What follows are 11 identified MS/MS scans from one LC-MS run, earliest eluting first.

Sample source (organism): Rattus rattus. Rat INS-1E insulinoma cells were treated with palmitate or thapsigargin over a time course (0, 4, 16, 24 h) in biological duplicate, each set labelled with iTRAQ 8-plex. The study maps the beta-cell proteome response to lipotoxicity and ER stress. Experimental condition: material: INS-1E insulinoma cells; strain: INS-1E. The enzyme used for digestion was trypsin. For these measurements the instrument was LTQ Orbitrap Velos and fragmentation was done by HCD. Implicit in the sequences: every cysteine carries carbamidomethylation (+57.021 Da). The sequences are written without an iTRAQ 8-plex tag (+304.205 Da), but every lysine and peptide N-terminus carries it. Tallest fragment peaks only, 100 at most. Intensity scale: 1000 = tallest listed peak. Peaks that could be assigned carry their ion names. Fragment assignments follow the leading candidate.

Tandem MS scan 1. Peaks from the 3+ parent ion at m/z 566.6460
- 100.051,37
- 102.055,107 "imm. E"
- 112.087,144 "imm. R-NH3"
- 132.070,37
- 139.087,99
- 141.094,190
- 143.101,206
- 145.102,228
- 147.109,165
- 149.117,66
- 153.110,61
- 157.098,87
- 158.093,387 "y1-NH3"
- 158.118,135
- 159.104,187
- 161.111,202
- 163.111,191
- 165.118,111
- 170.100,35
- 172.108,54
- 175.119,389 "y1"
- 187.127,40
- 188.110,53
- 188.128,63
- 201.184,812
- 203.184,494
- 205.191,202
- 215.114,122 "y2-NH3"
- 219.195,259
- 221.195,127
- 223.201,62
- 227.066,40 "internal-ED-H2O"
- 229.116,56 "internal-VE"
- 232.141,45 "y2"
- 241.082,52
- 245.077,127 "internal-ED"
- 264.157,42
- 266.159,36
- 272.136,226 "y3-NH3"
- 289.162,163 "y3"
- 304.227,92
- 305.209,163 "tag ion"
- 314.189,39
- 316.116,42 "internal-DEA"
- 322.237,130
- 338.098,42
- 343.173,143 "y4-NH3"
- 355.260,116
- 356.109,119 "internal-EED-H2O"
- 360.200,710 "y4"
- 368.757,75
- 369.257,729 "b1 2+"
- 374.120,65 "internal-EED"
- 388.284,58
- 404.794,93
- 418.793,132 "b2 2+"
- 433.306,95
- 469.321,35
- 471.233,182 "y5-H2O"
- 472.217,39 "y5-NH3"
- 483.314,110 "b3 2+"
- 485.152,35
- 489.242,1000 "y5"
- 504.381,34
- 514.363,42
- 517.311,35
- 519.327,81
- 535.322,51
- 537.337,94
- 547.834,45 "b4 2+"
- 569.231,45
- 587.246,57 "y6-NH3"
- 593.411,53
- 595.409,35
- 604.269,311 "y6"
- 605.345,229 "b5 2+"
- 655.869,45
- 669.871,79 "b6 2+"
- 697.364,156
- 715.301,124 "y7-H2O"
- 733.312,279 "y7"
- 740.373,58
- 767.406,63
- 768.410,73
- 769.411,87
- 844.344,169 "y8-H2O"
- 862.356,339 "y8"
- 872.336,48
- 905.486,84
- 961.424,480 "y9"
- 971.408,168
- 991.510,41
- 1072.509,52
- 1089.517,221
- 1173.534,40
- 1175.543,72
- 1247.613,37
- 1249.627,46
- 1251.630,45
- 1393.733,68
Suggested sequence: KVEEDEAGGR (prob. 99%)

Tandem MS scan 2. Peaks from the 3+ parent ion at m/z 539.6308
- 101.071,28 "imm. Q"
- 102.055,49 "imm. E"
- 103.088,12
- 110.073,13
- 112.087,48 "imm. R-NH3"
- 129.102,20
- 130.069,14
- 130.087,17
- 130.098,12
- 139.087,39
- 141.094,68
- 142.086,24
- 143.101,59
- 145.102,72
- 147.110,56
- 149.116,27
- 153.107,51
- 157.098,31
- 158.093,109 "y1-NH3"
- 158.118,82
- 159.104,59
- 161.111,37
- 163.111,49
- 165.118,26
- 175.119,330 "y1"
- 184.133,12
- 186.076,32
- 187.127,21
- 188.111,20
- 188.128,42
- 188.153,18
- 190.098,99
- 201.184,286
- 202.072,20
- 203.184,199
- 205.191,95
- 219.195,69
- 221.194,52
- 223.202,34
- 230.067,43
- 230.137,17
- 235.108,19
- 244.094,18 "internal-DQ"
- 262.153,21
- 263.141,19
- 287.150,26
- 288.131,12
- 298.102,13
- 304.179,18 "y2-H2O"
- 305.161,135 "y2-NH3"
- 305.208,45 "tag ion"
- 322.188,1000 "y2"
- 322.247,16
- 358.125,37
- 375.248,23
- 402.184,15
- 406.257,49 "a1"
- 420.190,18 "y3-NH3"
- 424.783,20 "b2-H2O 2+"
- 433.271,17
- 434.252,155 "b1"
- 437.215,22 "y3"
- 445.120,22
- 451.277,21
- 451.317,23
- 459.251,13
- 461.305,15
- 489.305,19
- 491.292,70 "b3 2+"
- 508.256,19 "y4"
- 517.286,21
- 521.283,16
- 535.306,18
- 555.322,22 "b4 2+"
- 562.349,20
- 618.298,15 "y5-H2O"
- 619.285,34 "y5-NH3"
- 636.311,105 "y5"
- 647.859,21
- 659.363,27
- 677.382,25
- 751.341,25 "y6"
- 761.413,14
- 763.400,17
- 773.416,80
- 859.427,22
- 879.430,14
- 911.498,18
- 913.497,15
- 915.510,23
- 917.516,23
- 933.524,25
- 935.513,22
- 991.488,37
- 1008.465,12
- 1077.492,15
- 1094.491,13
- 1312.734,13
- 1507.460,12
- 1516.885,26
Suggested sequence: EKDQADFR (prob. 99%)

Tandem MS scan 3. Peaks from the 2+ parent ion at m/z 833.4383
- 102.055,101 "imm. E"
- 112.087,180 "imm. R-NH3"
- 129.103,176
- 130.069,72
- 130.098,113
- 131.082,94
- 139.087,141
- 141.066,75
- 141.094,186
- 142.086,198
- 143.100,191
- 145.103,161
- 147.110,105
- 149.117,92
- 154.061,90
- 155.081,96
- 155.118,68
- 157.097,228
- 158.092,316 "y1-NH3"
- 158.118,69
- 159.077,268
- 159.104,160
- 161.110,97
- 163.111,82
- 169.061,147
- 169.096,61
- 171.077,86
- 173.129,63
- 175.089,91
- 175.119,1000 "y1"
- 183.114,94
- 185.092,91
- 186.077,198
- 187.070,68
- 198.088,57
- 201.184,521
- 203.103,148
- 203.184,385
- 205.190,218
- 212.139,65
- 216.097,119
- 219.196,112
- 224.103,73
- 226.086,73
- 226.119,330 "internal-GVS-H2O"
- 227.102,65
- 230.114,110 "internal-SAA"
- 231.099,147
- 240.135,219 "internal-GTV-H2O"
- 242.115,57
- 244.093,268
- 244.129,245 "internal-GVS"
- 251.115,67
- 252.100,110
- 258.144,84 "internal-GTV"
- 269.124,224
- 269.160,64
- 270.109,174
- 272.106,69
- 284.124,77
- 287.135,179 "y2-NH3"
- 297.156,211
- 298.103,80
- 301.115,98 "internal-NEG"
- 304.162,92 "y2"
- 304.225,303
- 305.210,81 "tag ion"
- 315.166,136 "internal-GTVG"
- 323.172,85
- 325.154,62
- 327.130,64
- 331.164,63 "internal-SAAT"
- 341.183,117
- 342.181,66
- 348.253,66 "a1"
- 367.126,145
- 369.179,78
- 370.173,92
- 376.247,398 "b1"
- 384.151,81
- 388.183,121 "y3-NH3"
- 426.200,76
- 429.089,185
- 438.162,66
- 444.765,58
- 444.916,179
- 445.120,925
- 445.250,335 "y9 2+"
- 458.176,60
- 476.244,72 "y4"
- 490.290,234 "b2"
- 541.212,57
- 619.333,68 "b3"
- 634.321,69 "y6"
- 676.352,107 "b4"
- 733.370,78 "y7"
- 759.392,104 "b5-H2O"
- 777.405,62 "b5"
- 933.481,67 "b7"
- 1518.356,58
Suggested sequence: ANEGTVGVSAATER (prob. 99%)

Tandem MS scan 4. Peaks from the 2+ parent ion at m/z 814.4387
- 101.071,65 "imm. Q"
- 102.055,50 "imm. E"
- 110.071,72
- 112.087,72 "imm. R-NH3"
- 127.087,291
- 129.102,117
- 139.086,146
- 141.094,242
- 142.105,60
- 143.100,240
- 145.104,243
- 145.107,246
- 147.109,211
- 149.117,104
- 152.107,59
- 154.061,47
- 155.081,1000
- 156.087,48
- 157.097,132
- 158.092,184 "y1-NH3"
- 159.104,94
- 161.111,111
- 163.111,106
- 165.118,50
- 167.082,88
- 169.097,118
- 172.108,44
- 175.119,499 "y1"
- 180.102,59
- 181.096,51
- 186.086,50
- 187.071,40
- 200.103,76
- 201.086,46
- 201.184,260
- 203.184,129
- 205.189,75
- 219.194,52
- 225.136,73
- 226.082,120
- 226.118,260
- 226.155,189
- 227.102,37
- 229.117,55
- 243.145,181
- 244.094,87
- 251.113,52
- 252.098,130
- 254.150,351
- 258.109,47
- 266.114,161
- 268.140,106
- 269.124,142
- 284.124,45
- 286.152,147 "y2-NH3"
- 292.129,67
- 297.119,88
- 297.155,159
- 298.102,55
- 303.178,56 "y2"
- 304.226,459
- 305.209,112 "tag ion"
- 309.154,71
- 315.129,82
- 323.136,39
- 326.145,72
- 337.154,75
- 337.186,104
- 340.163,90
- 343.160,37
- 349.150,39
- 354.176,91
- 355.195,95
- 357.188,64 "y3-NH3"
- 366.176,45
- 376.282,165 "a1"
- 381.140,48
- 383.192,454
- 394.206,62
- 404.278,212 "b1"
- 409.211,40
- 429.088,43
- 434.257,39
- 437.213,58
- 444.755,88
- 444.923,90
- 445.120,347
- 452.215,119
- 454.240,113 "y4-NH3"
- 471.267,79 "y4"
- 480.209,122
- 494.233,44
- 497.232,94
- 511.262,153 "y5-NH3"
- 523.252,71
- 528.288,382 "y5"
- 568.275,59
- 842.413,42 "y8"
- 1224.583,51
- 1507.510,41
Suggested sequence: VPGVENAEGPAQR (prob. 99%)

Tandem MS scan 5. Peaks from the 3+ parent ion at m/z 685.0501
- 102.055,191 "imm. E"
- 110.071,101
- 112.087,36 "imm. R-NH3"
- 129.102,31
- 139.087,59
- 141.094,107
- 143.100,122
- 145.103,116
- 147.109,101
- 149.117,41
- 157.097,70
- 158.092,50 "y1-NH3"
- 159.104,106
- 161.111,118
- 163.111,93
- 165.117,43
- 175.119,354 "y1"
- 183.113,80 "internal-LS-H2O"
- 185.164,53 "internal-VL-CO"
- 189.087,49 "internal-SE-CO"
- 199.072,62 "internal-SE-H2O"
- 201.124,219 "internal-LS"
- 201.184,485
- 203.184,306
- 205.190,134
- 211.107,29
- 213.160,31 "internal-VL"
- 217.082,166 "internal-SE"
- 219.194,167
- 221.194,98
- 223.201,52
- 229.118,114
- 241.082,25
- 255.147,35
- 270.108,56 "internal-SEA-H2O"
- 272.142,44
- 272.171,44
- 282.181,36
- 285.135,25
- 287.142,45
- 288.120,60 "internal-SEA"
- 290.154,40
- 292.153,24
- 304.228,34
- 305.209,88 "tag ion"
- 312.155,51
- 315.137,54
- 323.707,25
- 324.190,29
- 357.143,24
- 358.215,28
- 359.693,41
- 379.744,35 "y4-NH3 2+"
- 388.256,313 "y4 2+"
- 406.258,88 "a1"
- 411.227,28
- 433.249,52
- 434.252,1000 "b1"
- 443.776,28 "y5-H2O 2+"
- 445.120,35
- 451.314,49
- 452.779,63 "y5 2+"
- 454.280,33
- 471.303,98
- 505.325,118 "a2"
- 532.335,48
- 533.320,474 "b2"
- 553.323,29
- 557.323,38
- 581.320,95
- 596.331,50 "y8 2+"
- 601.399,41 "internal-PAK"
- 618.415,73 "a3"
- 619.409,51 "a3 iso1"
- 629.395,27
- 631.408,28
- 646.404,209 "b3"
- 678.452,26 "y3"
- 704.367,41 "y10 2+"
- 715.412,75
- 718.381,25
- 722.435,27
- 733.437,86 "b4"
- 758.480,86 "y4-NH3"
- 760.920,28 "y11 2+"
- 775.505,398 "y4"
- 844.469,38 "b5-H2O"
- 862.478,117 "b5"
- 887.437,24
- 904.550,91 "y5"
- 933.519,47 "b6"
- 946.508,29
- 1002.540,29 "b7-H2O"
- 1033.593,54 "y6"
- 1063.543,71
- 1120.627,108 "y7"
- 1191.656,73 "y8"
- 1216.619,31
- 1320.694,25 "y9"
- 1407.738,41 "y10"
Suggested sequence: EVLSEASEEPAKR (prob. 99%)

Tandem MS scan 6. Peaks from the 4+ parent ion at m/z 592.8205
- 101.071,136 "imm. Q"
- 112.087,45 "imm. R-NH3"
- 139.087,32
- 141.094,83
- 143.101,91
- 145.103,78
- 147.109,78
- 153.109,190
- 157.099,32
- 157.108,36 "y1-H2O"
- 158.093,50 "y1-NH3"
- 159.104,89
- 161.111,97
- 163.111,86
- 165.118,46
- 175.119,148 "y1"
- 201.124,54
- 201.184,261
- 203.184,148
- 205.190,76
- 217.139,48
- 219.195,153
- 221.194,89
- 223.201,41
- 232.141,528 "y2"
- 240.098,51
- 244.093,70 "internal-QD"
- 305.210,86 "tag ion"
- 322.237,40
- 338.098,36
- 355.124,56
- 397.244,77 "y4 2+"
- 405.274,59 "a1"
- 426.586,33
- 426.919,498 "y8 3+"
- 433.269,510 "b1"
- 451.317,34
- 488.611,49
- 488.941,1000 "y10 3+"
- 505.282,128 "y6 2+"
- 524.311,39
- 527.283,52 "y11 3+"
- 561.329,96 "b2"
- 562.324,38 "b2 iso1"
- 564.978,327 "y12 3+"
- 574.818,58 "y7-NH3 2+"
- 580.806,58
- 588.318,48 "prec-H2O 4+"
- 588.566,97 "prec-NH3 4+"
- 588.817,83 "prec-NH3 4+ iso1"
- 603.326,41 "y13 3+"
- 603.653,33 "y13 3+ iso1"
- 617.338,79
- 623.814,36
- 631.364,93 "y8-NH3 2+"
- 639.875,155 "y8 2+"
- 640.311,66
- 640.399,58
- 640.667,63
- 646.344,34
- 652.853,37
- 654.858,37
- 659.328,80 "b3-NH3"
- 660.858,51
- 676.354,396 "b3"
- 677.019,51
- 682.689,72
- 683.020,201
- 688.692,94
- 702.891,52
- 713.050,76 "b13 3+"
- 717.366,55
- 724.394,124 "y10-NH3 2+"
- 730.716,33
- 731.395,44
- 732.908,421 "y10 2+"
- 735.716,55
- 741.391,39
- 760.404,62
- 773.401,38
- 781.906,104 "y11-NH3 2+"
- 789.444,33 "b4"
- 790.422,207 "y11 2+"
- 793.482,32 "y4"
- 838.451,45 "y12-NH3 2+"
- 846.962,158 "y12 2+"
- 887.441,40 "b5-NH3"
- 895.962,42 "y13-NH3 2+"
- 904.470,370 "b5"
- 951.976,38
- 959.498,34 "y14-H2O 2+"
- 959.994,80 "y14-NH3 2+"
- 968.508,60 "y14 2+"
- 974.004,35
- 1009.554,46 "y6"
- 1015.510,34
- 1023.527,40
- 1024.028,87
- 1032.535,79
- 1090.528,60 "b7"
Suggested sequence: QQDLDGELRSEKEGR (prob. 99%)

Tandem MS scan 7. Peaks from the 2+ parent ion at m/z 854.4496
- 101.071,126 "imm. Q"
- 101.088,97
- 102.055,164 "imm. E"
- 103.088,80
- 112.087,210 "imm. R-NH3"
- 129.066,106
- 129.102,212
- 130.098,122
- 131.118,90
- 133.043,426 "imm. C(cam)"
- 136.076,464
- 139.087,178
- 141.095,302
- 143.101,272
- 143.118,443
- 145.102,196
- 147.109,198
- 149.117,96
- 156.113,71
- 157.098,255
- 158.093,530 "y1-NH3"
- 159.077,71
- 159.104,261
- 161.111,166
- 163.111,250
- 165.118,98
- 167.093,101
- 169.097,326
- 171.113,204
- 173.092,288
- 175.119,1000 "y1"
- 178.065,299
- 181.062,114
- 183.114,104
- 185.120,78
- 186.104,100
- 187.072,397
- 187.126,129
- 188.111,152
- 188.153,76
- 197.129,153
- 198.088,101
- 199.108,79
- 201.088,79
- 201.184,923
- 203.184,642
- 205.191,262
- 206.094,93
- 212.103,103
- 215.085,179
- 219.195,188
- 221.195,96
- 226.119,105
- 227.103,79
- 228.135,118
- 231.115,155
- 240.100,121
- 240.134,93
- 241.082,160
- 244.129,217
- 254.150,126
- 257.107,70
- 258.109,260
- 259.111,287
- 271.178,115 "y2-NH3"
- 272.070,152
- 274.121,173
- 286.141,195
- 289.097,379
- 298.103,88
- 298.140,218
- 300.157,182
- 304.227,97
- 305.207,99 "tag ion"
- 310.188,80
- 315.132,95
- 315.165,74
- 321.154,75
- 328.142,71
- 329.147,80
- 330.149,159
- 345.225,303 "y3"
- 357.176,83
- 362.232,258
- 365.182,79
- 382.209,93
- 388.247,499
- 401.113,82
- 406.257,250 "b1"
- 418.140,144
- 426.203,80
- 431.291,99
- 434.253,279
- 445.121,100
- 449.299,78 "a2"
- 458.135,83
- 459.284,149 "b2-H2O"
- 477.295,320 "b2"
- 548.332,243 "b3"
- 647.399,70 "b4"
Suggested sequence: TAAVGEICQEGLR (prob. 99%)

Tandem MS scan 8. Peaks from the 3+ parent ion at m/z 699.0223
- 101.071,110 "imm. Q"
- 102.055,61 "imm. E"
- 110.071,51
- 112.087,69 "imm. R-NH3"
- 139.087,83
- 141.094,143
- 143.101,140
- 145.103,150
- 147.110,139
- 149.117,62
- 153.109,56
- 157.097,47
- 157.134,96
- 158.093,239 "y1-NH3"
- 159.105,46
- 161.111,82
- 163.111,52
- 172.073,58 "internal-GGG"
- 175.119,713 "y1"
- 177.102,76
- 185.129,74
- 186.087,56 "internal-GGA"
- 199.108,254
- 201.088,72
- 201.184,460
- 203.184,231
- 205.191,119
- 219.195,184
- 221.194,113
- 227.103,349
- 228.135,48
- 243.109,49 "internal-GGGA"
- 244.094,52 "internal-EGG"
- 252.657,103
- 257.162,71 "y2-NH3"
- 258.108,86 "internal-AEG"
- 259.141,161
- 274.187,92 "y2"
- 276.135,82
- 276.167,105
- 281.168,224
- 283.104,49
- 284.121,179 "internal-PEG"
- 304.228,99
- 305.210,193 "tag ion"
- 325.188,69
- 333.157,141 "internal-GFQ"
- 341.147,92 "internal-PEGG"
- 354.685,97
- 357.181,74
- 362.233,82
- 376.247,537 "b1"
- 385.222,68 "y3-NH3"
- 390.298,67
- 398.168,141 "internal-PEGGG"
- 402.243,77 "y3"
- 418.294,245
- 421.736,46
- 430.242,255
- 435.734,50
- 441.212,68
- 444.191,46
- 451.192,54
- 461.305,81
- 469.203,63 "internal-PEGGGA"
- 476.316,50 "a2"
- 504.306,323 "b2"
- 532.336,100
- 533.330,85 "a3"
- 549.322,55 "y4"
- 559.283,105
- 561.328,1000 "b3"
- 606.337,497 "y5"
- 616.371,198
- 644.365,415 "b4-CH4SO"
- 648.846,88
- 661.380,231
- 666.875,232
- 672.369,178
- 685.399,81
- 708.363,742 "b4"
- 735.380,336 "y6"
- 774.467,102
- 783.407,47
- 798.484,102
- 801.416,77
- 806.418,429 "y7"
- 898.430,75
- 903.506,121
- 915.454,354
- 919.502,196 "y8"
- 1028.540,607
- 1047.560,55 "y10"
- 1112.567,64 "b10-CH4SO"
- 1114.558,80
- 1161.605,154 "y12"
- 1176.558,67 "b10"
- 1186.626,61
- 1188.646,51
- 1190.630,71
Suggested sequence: AQGM[+15.9949]PEGGGALAEGFQVR (prob. 99%)

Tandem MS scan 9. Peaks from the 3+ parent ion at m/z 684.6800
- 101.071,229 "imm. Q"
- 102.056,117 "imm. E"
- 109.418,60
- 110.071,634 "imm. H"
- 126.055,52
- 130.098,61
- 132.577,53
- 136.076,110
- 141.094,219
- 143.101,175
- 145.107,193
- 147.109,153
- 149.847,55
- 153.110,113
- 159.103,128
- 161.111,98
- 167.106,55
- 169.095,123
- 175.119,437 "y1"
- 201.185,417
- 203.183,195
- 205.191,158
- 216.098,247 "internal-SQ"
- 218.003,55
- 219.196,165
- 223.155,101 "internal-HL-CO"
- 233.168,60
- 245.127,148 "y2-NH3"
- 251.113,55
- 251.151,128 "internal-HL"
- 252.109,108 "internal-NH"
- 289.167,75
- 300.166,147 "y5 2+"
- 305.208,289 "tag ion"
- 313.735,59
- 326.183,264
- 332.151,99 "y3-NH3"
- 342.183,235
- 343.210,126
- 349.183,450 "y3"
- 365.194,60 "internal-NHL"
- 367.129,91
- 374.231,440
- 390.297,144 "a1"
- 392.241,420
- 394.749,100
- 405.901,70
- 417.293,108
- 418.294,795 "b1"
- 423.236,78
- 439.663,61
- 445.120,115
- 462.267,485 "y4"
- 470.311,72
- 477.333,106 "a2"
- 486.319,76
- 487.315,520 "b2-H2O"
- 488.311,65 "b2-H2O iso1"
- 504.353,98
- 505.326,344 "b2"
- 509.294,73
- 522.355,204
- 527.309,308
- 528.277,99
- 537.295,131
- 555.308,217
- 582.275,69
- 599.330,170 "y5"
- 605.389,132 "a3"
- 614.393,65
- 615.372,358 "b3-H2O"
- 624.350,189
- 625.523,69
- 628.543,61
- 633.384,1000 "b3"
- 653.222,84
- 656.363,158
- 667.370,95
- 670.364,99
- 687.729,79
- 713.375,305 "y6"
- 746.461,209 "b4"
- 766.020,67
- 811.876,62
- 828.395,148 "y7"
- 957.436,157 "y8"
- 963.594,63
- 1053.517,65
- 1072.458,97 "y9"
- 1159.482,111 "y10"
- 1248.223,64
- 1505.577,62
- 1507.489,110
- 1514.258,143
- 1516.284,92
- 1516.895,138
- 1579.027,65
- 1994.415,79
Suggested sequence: LSQIFSDEDNHLSSR (prob. 99%)

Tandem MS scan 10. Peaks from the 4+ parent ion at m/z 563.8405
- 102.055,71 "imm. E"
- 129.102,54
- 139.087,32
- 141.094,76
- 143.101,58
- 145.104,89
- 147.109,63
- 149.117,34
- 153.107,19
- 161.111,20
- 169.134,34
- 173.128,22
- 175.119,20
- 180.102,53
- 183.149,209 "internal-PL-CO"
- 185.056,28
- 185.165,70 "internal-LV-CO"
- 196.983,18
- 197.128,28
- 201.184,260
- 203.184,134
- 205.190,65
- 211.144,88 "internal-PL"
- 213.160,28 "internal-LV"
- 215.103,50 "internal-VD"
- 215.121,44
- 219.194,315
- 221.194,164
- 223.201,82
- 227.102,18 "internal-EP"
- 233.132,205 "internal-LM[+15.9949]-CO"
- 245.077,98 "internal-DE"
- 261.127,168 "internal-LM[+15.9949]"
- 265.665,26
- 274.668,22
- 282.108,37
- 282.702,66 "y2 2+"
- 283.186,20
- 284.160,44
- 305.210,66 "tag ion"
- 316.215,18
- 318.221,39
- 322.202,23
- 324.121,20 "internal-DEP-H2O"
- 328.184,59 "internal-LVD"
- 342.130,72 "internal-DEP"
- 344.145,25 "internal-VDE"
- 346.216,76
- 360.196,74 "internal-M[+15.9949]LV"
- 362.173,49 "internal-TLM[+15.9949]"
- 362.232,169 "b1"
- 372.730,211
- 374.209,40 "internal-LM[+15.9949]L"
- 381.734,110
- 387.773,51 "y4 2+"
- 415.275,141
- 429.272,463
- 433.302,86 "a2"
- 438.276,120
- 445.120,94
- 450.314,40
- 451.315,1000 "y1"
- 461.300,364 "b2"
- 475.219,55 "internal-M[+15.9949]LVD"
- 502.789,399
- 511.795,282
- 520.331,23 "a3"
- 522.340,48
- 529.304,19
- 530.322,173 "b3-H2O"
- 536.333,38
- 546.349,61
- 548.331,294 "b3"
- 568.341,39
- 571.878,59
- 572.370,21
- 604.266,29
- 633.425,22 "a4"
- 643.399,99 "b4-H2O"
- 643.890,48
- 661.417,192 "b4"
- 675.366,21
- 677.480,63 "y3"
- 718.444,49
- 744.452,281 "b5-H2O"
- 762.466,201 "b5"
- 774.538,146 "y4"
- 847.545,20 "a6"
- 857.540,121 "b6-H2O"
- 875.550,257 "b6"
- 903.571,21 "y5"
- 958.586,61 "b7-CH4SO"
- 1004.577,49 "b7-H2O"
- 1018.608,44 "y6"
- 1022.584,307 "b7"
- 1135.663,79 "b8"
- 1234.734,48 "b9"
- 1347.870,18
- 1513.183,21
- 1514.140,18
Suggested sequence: GVSLTLM[+15.9949]LVDEPLLK (prob. 99%)

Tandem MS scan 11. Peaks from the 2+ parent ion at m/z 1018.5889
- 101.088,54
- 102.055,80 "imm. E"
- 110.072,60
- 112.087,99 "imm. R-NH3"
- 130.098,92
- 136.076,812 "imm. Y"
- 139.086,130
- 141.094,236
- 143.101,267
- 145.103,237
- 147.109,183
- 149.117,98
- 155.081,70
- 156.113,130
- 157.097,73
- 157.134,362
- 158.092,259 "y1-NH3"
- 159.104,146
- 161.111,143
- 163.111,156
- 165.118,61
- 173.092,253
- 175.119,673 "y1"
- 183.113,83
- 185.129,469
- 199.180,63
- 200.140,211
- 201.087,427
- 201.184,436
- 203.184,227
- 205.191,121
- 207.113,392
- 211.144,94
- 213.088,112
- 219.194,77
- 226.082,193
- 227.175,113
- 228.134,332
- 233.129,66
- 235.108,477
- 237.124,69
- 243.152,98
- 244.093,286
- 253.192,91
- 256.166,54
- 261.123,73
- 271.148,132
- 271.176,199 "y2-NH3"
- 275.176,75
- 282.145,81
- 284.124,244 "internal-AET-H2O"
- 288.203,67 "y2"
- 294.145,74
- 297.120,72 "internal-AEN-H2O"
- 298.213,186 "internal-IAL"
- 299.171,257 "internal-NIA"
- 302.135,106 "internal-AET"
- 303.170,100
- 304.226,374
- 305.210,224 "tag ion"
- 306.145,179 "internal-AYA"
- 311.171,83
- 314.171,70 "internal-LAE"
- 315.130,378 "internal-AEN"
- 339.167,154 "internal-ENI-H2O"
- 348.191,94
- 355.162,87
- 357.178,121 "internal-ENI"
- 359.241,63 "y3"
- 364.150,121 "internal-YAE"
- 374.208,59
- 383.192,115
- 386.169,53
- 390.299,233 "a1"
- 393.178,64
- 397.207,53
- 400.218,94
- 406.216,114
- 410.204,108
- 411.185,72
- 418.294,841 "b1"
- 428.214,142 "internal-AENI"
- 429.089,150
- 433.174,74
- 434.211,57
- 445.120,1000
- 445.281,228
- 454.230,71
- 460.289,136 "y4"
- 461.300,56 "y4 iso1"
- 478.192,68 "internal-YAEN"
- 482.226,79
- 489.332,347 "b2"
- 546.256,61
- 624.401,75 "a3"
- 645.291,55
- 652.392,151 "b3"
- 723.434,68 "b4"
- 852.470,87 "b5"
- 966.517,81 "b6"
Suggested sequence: LAYAENIALLAETALR (prob. 99%)